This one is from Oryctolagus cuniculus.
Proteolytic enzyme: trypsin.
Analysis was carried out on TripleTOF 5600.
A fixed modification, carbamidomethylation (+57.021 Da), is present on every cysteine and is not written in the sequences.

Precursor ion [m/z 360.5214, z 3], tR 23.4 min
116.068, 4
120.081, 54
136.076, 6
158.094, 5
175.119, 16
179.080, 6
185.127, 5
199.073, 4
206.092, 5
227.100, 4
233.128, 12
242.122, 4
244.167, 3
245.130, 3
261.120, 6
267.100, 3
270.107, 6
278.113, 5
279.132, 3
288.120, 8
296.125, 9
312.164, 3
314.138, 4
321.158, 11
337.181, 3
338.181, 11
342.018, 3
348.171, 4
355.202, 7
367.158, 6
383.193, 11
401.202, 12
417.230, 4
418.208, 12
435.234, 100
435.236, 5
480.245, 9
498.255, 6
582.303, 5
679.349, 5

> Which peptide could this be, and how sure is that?
LASEPFPYR (prob. 0.99)

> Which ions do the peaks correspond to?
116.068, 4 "?"
120.081, 54 "Imm-F"
136.076, 6 "Imm-Y"
158.094, 5 "y(1)-NH3"
175.119, 16 "y(1)"
179.080, 6 "?"
185.127, 5 "b(2)"
199.073, 4 "?"
206.092, 5 "?"
227.100, 4 "?"
233.128, 12 "?"
242.122, 4 "?"
244.167, 3 "a(3)"
245.130, 3 "int(PF)"
261.120, 6 "?"
267.100, 3 "?"
270.107, 6 "int(ASE-H2O)"
278.113, 5 "?"
279.132, 3 "?"
288.120, 8 "int(ASE)"
296.125, 9 "?"
312.164, 3 "?"
314.138, 4 "?"
321.158, 11 "y(2)-NH3"
337.181, 3 "?"
338.181, 11 "y(2)"
342.018, 3 "?"
348.171, 4 "?"
355.202, 7 "?"
367.158, 6 "?"
383.193, 11 "b(4)-H2O"
401.202, 12 "b(4)"
417.230, 4 "?"
418.208, 12 "y(3)-NH3"
435.234, 100 "?"
435.236, 5 "y(3)"
480.245, 9 "b(5)-H2O"
498.255, 6 "b(5)"
582.303, 5 "y(4)"
679.349, 5 "y(5)"

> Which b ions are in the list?
b2, b4 and b5.

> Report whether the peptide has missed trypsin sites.
None were missed.